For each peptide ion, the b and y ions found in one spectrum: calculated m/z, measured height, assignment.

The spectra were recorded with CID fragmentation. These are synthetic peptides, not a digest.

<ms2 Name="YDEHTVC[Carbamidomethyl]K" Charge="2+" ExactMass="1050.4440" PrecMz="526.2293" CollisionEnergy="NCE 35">
<peaks>
  <peak mass_to_charge="279.098" i="50" ann="b2"/>
  <peak mass_to_charge="307.143" i="55" ann="y2"/>
  <peak mass_to_charge="322.663" i="10" ann="y5 2+"/>
  <peak mass_to_charge="387.184" i="100" ann="y6 2+"/>
  <peak mass_to_charge="406.212" i="31" ann="y3"/>
  <peak mass_to_charge="408.140" i="16" ann="b3"/>
  <peak mass_to_charge="444.698" i="68" ann="y7 2+"/>
  <peak mass_to_charge="507.260" i="92" ann="y4"/>
  <peak mass_to_charge="545.199" i="24" ann="b4"/>
  <peak mass_to_charge="644.318" i="79" ann="y5"/>
  <peak mass_to_charge="646.247" i="21" ann="b5"/>
  <peak mass_to_charge="745.315" i="31" ann="b6"/>
  <peak mass_to_charge="773.361" i="74" ann="y6"/>
  <peak mass_to_charge="888.388" i="26" ann="y7"/>
  <peak mass_to_charge="905.346" i="42" ann="b7"/>
</peaks>
</ms2>

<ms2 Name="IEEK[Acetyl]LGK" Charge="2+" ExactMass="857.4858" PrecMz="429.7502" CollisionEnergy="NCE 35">
<peaks>
  <peak mass_to_charge="147.113" i="4" ann="y1"/>
  <peak mass_to_charge="204.134" i="7" ann="y2"/>
  <peak mass_to_charge="243.134" i="39" ann="b2"/>
  <peak mass_to_charge="244.166" i="4" ann="y4 2+"/>
  <peak mass_to_charge="271.645" i="1" ann="b4 2+"/>
  <peak mass_to_charge="308.687" i="2" ann="y5 2+"/>
  <peak mass_to_charge="317.218" i="8" ann="y3"/>
  <peak mass_to_charge="356.697" i="1" ann="b6 2+"/>
  <peak mass_to_charge="372.177" i="6" ann="b3"/>
  <peak mass_to_charge="373.208" i="4" ann="y6 2+"/>
  <peak mass_to_charge="487.324" i="10" ann="y4"/>
  <peak mass_to_charge="542.282" i="5" ann="b4"/>
  <peak mass_to_charge="616.366" i="100" ann="y5"/>
  <peak mass_to_charge="655.366" i="6" ann="b5"/>
  <peak mass_to_charge="712.388" i="6" ann="b6"/>
  <peak mass_to_charge="745.409" i="26" ann="y6"/>
</peaks>
</ms2>

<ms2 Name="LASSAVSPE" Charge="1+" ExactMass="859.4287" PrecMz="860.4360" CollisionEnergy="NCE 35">
<peaks>
  <peak mass_to_charge="245.113" i="3" ann="y2"/>
  <peak mass_to_charge="272.160" i="1" ann="b3"/>
  <peak mass_to_charge="332.145" i="5" ann="y3"/>
  <peak mass_to_charge="359.193" i="3" ann="b4"/>
  <peak mass_to_charge="430.230" i="8" ann="b5"/>
  <peak mass_to_charge="431.214" i="3" ann="y4"/>
  <peak mass_to_charge="502.251" i="4" ann="y5"/>
  <peak mass_to_charge="529.298" i="43" ann="b6"/>
  <peak mass_to_charge="589.283" i="3" ann="y6"/>
  <peak mass_to_charge="616.330" i="100" ann="b7"/>
  <peak mass_to_charge="676.315" i="5" ann="y7"/>
  <peak mass_to_charge="713.383" i="22" ann="b8"/>
  <peak mass_to_charge="747.352" i="1" ann="y8"/>
</peaks>
</ms2>

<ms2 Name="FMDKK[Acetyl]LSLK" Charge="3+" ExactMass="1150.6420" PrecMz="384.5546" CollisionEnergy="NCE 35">
<peaks>
  <peak mass_to_charge="147.113" i="2" ann="y1"/>
  <peak mass_to_charge="279.116" i="6" ann="b2"/>
  <peak mass_to_charge="315.713" i="1" ann="y5 2+"/>
  <peak mass_to_charge="347.229" i="11" ann="y3"/>
  <peak mass_to_charge="379.760" i="1" ann="y6 2+"/>
  <peak mass_to_charge="394.143" i="1" ann="b3"/>
  <peak mass_to_charge="403.217" i="2" ann="b6 2+"/>
  <peak mass_to_charge="437.274" i="100" ann="y7 2+"/>
  <peak mass_to_charge="460.313" i="4" ann="y4"/>
  <peak mass_to_charge="502.794" i="47" ann="y8 2+"/>
  <peak mass_to_charge="503.276" i="15" ann="b8 2+"/>
  <peak mass_to_charge="522.238" i="1" ann="b4"/>
  <peak mass_to_charge="630.419" i="2" ann="y5"/>
</peaks>
</ms2>

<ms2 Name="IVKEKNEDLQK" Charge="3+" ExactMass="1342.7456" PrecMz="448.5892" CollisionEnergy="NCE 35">
<peaks>
  <peak mass_to_charge="147.113" i="1" ann="y1"/>
  <peak mass_to_charge="213.160" i="8" ann="b2"/>
  <peak mass_to_charge="356.721" i="2" ann="b6 2+"/>
  <peak mass_to_charge="373.688" i="1" ann="y6 2+"/>
  <peak mass_to_charge="388.255" i="4" ann="y3"/>
  <peak mass_to_charge="421.243" i="2" ann="b7 2+"/>
  <peak mass_to_charge="437.735" i="12" ann="y7 2+"/>
  <peak mass_to_charge="478.756" i="3" ann="b8 2+"/>
  <peak mass_to_charge="502.256" i="1" ann="y8 2+"/>
  <peak mass_to_charge="503.282" i="4" ann="y4"/>
  <peak mass_to_charge="535.298" i="2" ann="b9 2+"/>
  <peak mass_to_charge="566.304" i="100" ann="y9 2+"/>
  <peak mass_to_charge="598.392" i="1" ann="b5"/>
  <peak mass_to_charge="599.327" i="5" ann="b10 2+"/>
  <peak mass_to_charge="615.838" i="54" ann="y10 2+"/>
  <peak mass_to_charge="632.325" i="3" ann="y5"/>
</peaks>
</ms2>

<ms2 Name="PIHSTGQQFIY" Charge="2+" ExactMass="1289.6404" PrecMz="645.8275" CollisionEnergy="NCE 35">
<peaks>
  <peak mass_to_charge="295.165" i="7" ann="y2"/>
  <peak mass_to_charge="348.203" i="3" ann="b3"/>
  <peak mass_to_charge="361.185" i="2" ann="b7 2+"/>
  <peak mass_to_charge="425.214" i="14" ann="b8 2+"/>
  <peak mass_to_charge="435.235" i="2" ann="b4"/>
  <peak mass_to_charge="442.234" i="3" ann="y3"/>
  <peak mass_to_charge="498.749" i="100" ann="b9 2+"/>
  <peak mass_to_charge="536.283" i="2" ann="b5"/>
  <peak mass_to_charge="555.291" i="86" ann="b10 2+"/>
  <peak mass_to_charge="570.292" i="2" ann="y4"/>
  <peak mass_to_charge="593.304" i="1" ann="b6"/>
  <peak mass_to_charge="721.363" i="7" ann="b7"/>
  <peak mass_to_charge="849.421" i="14" ann="b8"/>
  <peak mass_to_charge="943.452" i="1" ann="y8"/>
  <peak mass_to_charge="996.490" i="25" ann="b9"/>
  <peak mass_to_charge="1109.574" i="4" ann="b10"/>
</peaks>
</ms2>